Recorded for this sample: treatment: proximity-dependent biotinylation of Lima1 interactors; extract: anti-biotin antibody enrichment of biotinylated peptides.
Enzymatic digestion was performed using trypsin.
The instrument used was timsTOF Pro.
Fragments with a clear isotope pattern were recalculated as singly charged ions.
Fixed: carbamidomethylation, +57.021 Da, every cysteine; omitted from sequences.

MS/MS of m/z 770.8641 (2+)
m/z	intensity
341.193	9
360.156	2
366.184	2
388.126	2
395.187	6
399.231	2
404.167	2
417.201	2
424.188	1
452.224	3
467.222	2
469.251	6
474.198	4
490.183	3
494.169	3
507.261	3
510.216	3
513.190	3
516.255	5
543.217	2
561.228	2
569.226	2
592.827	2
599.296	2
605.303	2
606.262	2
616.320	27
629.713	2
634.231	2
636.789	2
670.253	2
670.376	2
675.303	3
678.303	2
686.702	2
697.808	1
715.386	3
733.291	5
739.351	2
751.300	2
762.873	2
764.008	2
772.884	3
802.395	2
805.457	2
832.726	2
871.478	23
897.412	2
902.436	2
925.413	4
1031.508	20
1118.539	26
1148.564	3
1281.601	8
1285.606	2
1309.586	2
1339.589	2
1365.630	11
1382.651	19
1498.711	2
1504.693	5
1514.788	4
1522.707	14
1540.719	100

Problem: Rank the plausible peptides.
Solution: GTTYSCVGVFQHGK (confident, 99%)

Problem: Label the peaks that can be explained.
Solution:
341.193,y3
452.224,y4-NH3
469.251,y4
510.216,b5
516.255,y9²⁺
599.296,y5-NH3
616.320,y5
670.253,b6
697.808,b13²⁺
715.386,y6
751.300,b7-H2O
871.478,y8
897.412,a9
925.413,b9
1031.508,y9
1118.539,y10
1281.601,y11
1365.630,y12-NH3
1382.651,y12
1540.719,parent

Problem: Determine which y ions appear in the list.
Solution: y3, y4, y5, y6, y8, y9, y10, y11 and y12.

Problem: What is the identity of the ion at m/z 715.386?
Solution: The ion at m/z 715.386 is y6, corresponding to the last 6 residues (VFQHGK), charge 1+.

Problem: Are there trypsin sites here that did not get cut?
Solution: None present.

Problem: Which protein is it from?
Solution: Heat shock 70 kDa protein 1-like (Hspa1l, P16627), residues 14 to 27; number of other genes with the same peptide: 8.